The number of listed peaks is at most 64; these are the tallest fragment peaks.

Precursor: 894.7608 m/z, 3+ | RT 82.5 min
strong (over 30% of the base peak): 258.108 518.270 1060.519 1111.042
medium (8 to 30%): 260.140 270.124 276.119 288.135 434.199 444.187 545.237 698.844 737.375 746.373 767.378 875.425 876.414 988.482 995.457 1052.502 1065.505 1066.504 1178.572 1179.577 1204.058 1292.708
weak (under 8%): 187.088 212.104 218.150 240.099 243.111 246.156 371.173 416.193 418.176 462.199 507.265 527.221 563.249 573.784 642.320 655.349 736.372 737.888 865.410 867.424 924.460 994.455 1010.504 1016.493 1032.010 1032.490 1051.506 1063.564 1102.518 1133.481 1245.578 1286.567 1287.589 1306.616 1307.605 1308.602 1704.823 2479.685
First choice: SSTWTGSQNTVHHIRDEIDTGANR
Confidence: secure, 99%
Molecular formula: C110H172N38O41 | Theoretical neutral mass: 2681.2542 Da | Error: +2.4 ppm | Bond coverage: 13 of 23 | Species: Homo sapiens | Measured neutral mass: 2681.261 Da | Order not shown by the fragments: S1-T3, T10-V11, H13-I14, R15-D16, I18-D19, T20-R24
Assignments:
int. QN	243.111
b3-H2O	258.108
int. TW-CO	260.140
int. TW-H2O	270.124
b3	276.119
int. TW	288.135
b4-H2O	444.187
b4	462.199
y5	518.270
b5-H2O	545.237
b5	563.249
y10++	573.784
y12++	698.844
y7	746.373
y13++	767.378
y15++	867.424
y8	875.425
y16++	924.460
y17++	988.482
b18-H2O++	1016.493
y18++	1032.010
y19-H2O++	1051.506
y19++	1060.519
y20-NH3++	1102.518
y20++	1111.042
y21++	1204.058
b23-H2O++	1245.578
b12	1286.567

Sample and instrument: Sample origin: Homo sapiens. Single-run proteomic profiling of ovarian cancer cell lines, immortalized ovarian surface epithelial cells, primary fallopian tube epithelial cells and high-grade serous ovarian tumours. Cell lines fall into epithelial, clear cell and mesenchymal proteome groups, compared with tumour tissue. Sample details: material: cell line; strain: OVCAR5. The enzyme used for digestion was trypsin. Acquired with HCD fragmentation.